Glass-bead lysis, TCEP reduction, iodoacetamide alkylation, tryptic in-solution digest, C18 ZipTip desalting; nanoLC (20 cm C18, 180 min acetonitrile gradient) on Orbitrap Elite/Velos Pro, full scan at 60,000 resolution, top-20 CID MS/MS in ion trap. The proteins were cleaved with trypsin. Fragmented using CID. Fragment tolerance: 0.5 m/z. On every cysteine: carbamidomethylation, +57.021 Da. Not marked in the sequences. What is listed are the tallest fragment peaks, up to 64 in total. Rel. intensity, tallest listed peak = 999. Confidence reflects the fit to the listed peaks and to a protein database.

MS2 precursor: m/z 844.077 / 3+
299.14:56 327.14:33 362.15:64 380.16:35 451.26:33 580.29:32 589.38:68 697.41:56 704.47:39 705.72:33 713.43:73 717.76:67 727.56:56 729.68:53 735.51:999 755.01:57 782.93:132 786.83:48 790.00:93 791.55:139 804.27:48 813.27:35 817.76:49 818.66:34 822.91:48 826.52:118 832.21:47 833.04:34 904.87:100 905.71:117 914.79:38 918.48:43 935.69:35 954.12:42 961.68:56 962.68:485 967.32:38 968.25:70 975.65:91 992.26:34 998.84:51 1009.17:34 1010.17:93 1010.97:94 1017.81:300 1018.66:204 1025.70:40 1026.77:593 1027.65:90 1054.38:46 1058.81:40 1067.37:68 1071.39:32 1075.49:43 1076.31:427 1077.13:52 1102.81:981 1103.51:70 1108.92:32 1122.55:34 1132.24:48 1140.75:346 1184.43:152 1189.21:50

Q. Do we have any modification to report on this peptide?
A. Yes, the following: a heavy SILAC label on K21.

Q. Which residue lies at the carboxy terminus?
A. Lysine (K)

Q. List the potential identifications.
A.
  YSEVQDNLQYLEDHVTVINDK[Label:13C(6)15N(2)] [secure]

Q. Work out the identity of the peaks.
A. b3-H2O (362.15); b3 (380.16); y6 (697.41); y12 2+ (727.56); y20 3+ (790.00); y13 2+ (791.55); y15 2+ (904.87); y16 2+ (962.68); b17 2+ or y17-H2O 2+ (1017.81); y17 2+ (1026.77); y18 2+ (1076.31); y19 2+ (1140.75); y20 2+ (1184.43)

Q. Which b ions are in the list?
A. b3.

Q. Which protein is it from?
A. Septation ring formation regulator EzrA (ezrA, A6QHQ1), residues 378 to 398.